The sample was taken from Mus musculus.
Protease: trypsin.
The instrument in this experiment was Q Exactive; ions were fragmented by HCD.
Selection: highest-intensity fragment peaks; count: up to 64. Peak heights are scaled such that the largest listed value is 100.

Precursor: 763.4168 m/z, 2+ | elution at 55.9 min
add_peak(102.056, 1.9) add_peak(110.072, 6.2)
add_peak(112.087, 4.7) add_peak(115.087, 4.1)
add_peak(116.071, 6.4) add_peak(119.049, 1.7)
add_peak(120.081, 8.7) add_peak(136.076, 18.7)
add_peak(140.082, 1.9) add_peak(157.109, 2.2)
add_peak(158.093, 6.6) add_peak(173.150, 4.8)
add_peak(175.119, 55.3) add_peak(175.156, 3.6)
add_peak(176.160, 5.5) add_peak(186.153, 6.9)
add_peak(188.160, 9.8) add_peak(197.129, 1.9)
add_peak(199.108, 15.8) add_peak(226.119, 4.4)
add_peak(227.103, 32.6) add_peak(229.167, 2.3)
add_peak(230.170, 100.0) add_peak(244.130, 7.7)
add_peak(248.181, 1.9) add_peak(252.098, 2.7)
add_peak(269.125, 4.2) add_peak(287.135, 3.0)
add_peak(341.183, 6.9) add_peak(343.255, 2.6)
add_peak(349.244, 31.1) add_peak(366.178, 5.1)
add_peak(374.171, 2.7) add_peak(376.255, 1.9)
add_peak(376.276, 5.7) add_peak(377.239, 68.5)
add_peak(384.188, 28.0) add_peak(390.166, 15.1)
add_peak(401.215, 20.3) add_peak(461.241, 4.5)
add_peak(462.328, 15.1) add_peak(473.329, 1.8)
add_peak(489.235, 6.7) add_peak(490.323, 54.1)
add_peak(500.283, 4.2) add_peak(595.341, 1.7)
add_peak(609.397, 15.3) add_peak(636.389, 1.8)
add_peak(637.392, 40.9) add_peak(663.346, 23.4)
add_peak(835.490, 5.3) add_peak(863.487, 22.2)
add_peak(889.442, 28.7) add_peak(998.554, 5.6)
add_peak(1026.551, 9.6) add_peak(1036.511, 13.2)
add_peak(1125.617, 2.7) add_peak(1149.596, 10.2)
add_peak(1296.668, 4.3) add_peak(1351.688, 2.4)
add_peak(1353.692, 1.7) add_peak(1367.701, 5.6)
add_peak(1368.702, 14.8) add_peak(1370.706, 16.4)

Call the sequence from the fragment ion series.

The precursor is at m/z 763.4168, its charge is 2+, and its neutral mass is 1524.819 Da.

The y series is read from the C-terminus and starts from water plus a proton (19.018):
y1 175.119: +156.101 = R
y3 401.215: +226.096 = possibly E + P (order not shown)
y4 500.283: +99.068 = V
y5 663.346: +163.063 = Y
y7 889.442: +226.096 = possibly E + P (order not shown)
y8 1036.511: +147.069 = F
y9 1149.596: +113.085 = L/I
Spacing between the final y ion and MH+: 376.23 = F with the terminal +229.16

b ladder as read from the N-terminus, with a proton (1.007) as the base:
b1 377.239: +376.232 = F with the terminal +229.16
b2 490.323: +113.084 = L/I
b3 637.392: +147.069 = F
b5 863.487: +226.095 = possibly E + P (order not shown)
b6 1026.551: +163.064 = Y
b7 1125.617: +99.066 = V
Mass difference, last b ion to MH+ minus H2O: 382.20 = residues not identified by this step

Partial sequence: [TMT6plex]-FLF<gap 226.095>YV<gap 226.096>R. Leu and Ile weigh the same, so both are written L.

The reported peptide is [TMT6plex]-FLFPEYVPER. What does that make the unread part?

226.095 = PE (calculated 226.095)
226.096 = PE (calculated 226.095)
Total: 1524.818 Da calculated, 1524.819 Da from the precursor.

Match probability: 99%
Ion assignments: immonium E 102.056, immonium R-NH3 112.087, immonium F 120.081, immonium Y 136.076, y(1)-H2O 157.109, y(1)-NH3 158.093, y(1) 175.119, int VP 197.129, int PE-CO 199.108, int PE 227.103, whole tag 230.170, y(2)-NH3 287.135, a(1) 349.244, int FPE 374.171, b(1) 377.239, y(3)-NH3 384.188, int PEY 390.166, y(3) 401.215, a(2) 462.328, int PEYV 489.235, b(2) 490.323, y(4) 500.283, a(3) 609.397, b(3) 637.392, y(5) 663.346, a(5) 835.490, b(5) 863.487, y(7) 889.442, a(6) 998.554, b(6) 1026.551, y(8) 1036.511, b(7) 1125.617, y(9) 1149.596